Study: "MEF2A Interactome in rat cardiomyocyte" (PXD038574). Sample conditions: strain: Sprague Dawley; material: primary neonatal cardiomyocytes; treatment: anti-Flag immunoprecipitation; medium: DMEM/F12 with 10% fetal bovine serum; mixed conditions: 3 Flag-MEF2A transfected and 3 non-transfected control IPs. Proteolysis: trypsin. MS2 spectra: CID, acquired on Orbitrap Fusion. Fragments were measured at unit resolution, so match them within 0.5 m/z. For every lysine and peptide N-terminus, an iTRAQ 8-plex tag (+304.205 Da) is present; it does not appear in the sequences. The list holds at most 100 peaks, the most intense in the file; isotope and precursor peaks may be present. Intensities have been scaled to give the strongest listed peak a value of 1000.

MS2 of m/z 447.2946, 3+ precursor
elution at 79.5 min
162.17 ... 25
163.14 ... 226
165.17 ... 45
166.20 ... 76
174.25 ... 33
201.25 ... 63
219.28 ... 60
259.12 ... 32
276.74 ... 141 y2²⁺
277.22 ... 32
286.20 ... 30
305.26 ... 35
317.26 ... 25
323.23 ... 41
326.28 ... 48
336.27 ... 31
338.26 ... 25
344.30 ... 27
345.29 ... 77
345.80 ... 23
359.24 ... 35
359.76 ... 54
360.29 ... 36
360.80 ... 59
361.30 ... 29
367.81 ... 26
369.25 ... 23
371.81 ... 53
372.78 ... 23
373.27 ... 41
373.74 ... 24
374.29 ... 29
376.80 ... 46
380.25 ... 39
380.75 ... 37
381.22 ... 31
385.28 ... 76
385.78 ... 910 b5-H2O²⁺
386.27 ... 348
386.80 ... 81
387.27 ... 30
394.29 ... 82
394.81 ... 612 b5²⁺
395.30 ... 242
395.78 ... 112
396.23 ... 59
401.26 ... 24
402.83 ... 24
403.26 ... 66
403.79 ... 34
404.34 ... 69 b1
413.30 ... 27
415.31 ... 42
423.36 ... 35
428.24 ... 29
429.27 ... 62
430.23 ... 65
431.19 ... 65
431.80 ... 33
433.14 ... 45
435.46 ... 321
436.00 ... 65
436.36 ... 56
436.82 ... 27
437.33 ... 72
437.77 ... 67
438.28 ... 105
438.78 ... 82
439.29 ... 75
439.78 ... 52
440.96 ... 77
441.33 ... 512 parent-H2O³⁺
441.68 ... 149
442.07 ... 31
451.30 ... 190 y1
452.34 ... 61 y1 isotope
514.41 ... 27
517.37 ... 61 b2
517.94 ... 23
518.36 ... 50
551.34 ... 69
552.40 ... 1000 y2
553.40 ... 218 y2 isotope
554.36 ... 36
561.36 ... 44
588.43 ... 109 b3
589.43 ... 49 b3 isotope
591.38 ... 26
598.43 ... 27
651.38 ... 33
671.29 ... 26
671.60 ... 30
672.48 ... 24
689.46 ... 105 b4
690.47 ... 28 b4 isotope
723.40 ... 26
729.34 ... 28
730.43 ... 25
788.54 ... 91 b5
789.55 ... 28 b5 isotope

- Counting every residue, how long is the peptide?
  Peptide length = 7 residues.

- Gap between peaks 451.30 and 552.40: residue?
  The two peaks differ by 101.10; this matches threonine (T), residue mass 101.05.

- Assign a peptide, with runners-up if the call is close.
  1. VLATVTK: almost certain

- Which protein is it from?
  Large ribosomal subunit protein eL6 (Rpl6, P21533), residues 98 to 104 (not unique: other genes encoding it, 3).

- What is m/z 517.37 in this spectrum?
  Ion b2 is the peak at m/z 517.37: the first 2 residues (VL), charge 1+.